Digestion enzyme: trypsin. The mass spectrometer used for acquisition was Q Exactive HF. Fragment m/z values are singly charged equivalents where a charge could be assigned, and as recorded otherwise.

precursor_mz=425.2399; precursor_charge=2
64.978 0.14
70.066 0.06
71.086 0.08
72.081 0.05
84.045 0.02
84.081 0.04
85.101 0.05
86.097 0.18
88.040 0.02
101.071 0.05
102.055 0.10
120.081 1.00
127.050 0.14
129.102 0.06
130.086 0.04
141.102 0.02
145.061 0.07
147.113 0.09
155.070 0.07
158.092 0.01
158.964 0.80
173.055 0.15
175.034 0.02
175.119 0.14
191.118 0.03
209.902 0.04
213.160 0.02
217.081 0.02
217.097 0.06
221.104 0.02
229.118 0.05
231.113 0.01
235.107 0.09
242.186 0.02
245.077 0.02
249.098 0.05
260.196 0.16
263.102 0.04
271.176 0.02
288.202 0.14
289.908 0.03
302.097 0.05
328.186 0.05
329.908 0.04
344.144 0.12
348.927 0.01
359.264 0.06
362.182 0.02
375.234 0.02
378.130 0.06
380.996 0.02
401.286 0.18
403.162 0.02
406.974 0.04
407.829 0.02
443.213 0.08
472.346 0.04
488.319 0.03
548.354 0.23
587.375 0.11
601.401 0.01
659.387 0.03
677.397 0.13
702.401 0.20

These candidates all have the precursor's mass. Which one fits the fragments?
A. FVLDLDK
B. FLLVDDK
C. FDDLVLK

C
How many b and y ions match? 2 for A, 2 for B and 8 for C.

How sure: 0.99
Peak identities: 72.081 -> imm V, 84.081 -> imm K-NH3, 86.097 -> imm L/I, 88.040 -> imm D, 120.081 -> imm F, 129.102 -> y1-H2O, 130.086 -> y1-NH3, 147.113 -> y1, 235.107 -> a2, 242.186 -> y2-H2O, 260.196 -> y2, 263.102 -> b2, 328.186 -> int(DLV), 344.144 -> int(DDL), 359.264 -> y3, 378.130 -> b3, 443.213 -> int(DDLV), 472.346 -> y4, 587.375 -> y5, 702.401 -> y6